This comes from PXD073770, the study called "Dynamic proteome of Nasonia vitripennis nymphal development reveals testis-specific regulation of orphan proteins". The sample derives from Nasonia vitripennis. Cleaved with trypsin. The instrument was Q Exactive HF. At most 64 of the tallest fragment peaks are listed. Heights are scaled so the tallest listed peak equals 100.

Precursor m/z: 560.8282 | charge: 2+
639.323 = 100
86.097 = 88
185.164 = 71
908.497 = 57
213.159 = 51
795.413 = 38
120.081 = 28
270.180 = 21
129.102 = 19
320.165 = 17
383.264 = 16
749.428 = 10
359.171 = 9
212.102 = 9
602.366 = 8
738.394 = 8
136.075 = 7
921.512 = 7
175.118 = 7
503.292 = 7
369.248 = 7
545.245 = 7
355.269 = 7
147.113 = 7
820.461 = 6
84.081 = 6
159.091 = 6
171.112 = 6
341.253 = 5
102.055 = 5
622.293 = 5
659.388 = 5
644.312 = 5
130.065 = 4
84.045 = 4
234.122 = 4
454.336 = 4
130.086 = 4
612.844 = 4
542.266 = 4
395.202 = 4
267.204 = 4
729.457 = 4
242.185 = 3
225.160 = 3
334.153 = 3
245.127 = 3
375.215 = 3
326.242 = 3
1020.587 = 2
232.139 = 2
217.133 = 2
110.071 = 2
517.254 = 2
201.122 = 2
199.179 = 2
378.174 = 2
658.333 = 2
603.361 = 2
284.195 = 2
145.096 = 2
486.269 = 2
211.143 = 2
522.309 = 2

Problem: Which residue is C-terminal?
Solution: R (arginine).

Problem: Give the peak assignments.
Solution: 86.097 (Imm-L/I) | 120.081 (Imm-F) | 136.075 (Imm-Y) | 171.112 (internal LG) | 175.118 (y1) | 185.164 (a2) | 213.159 (b2) | 217.133 (internal PF-CO) | 232.139 (y2) | 245.127 (internal PF) | 270.180 (internal VLG) | 320.165 (y5(2+)) | 326.242 (b3) | 355.269 (a4) | 369.248 (internal VLGV) | 378.174 (y3-NH3) | 383.264 (b4) | 395.202 (y3) | 542.266 (y4) | 622.293 (y5-NH3) | 639.323 (y5) | 738.394 (y6) | 795.413 (y7) | 908.497 (y8)

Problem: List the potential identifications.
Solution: LVLGVPFYGR
Estimated probability: 0.99
Could also be: none

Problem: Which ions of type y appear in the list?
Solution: y1, y2, y3, y4, y5, y6, y7 and y8.

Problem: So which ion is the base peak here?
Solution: mz=639.323; ion=y5; description=the last 5 residues (PFYGR), charge 1+